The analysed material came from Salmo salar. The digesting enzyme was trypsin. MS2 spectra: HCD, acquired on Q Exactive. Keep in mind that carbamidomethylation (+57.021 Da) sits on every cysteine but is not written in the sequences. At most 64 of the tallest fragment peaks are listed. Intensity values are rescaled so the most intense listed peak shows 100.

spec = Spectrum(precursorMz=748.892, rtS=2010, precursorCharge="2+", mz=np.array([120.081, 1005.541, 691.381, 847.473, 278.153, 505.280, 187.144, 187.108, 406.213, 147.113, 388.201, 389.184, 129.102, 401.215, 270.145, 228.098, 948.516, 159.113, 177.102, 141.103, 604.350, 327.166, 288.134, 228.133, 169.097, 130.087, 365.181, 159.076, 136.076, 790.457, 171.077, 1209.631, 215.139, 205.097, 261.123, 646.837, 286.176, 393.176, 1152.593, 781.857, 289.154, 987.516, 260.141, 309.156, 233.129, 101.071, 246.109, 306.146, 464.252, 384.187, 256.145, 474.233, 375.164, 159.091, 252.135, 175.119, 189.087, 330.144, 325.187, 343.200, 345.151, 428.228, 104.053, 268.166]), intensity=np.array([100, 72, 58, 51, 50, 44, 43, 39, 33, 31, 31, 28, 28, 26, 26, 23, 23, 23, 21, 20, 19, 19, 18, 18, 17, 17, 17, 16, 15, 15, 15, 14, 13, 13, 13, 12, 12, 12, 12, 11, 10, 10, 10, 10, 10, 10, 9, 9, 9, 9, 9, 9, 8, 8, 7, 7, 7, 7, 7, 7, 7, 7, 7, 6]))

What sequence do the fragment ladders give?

The neutral mass calculated from the precursor m/z 748.892 and charge 2+ is 1495.769 Da.

Series: y; read from: C-terminus; start: water plus a proton (19.018):
y1 147.113: +128.095 = K
y2 278.153: +131.040 = M
y3 406.213: +128.060 = Q
y4 505.280: +99.067 = V
y5 604.350: +99.070 = V
y6 691.381: +87.031 = S
y7 790.457: +99.076 = V
y8 847.473: +57.016 = G
y9 948.516: +101.043 = T
y10 1005.541: +57.025 = G
y12 1209.631: +204.090 = possibly F + G
From the last y ion to the whole peptide (MH+): 287.15 = possibly M + R, or T + W

That gives [287.15][204.090]GTGVSVVQMK; these steps do not settle the rest.

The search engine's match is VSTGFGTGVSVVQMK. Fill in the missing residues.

VST accounts for the 287.15 gap (calc. 287.148).
GF accounts for the 204.090 gap (calc. 204.090).
Total: 1495.770 Da calculated, 1495.769 Da from the precursor.

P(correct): 99%
Labelled peaks: [(101.071, "Q immonium"), (104.053, "M immonium"), (120.081, "F immonium"), (129.102, "y1-H2O"), (130.087, "y1-NH3"), (147.113, "y1"), (159.076, "internal TG"), (159.113, "a2"), (169.097, "b2-H2O"), (171.077, "internal ST-H2O"), (177.102, "internal GF-CO"), (187.108, "b2"), (189.087, "internal ST"), (205.097, "internal GF"), (228.098, "internal STG-H2O"), (228.133, "internal VQ"), (246.109, "internal STG"), (260.141, "y2-H2O"), (268.166, "internal VSV-H2O"), (270.145, "b3-H2O"), (278.153, "y2"), (286.176, "internal VSV"), (288.134, "internal TGF-H2O"), (306.146, "internal TGF"), (327.166, "b4-H2O"), (343.200, "internal GVSV"), (388.201, "y3-H2O"), (389.184, "y3-NH3"), (393.176, "internal STGF"), (406.213, "y3"), (474.233, "b5-H2O"), (505.280, "y4"), (604.350, "y5"), (646.837, "y13-H2O²⁺"), (691.381, "y6"), (790.457, "y7"), (847.473, "y8"), (948.516, "y9"), (1005.541, "y10"), (1209.631, "y12")]